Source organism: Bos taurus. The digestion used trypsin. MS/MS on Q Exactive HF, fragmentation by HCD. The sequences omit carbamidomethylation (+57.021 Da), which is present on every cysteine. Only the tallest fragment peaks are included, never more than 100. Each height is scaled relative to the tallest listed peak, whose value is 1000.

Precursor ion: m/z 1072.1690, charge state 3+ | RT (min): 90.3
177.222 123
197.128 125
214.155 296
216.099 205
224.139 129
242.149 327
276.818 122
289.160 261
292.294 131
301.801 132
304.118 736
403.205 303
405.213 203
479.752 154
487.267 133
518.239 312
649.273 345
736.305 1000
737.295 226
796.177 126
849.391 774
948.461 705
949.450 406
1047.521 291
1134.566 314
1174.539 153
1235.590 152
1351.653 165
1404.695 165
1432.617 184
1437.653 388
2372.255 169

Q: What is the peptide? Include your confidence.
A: QLYEEEIREMQSQISDTSVVLSMDNNR, probability 99%

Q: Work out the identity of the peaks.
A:
| m/z | ion |
|---|---|
| 736.305 | y6 |
| 849.391 | y7 |
| 948.461 | y8 |
| 1437.653 | y13 |
| 649.273 | y5 |
| 242.149 | b2 |
| 1134.566 | y10 |
| 518.239 | y4 |
| 403.205 | y3 |
| 214.155 | a2 |
| 1047.521 | y9 |
| 289.160 | y2 |
| 216.099 | internal QS |
| 405.213 | b3 |
| 1432.617 | b11-17 |
| 1174.539 | b20-18^2+ |
| 1235.590 | y11 |
| 224.139 | b2-18 |

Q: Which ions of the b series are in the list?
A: b2 and b3.